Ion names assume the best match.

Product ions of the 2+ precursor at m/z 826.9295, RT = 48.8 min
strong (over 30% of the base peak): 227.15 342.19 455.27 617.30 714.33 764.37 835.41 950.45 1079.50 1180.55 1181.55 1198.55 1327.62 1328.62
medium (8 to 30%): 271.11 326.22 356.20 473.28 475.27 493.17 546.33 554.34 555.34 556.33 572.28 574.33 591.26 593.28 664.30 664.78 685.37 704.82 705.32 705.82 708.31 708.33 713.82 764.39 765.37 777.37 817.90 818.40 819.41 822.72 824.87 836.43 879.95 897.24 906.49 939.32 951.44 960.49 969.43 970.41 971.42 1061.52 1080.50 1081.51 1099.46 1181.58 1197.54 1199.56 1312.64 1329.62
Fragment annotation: 617.30 [y5], 764.37 [y6], 835.41 [y7], 950.45 [y8], 1079.50 [y9], 1180.55 [y10], 1327.62 [y11], 664.30 [y11++], 714.33 [y12++], 227.15 [b2], 326.22 [b3], 473.28 [b4], 574.33 [b5], 455.27 [b4-H2O], 556.33 [b5-H2O], 685.37 [b6-H2O], 546.33 [a5], 817.90 [precursor-H2O++], 836.43 [y7 isotope], 951.44 [y8 isotope], 1080.50 [y9 isotope], 1181.55 [y10 isotope], 1328.62 [y11 isotope]
Best hit: LIVFTEDAFNQLDK (firm)
Mods: none; Matched intensity: 57%; Bond coverage: 8 of 13; Observed mass: 1651.844 Da

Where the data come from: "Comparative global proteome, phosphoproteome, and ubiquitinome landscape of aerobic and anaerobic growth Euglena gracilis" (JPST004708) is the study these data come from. Sample from Euglena gracilis. Sample details: strain: NIES-48; material: cells; treatment: aerobic; medium: nitrogen-free modified Cramer-Myers medium pH 3.5; extract: K-epsilon-GG ubiquitin remnant peptide enrichment; method: timsTOF HT, 60 min gradient, DDA. The protease here was trypsin. Fragment m/z values are accurate only to about 0.5.